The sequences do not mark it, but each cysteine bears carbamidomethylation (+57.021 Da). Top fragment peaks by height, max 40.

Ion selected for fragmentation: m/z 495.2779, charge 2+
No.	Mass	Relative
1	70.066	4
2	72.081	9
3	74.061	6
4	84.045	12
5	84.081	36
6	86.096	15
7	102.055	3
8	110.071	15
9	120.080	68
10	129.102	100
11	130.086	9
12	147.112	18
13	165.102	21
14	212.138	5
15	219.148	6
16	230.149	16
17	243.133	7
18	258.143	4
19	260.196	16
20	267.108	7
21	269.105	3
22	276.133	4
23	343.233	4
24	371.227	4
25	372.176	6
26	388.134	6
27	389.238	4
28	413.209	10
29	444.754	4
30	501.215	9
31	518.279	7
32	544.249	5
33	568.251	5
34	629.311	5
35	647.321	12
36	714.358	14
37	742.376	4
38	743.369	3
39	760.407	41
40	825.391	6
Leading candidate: TKIEEELK [high]
Mods: none; Precursor error: -2.9 ppm; Intensity explained: 64%; Bond coverage: 7 of 7; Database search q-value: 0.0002; Taxon: Mytilus edulis; Precursor neutral mass: 988.541 Da; Residues the ladder does not order: none
Peak assignments: y1 (147.112), y2 (260.196), y3 (389.238), y4 (518.279), y5 (647.321), y6 (760.407), y7 2+ (444.754), b2 (230.149), b3 (343.233), y1-H2O (129.102), y1-NH3 (130.086), y3-H2O (371.227), y5-H2O (629.311), b2-H2O (212.138), a1 (74.061), internal-IEE (372.176), internal-EEE (388.134), internal-IEEE (501.215), Imm-E-H2O (84.045), Imm-K-NH3 (84.081), Imm-L/I (86.096), Imm-E (102.055)

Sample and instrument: Derived from Mytilus edulis. Sample details: material: digestive gland mitochondria; extract: phosphoprotein enrichment; treatment: normoxic control. Protease used: trypsin. MS/MS acquired on Q Exactive.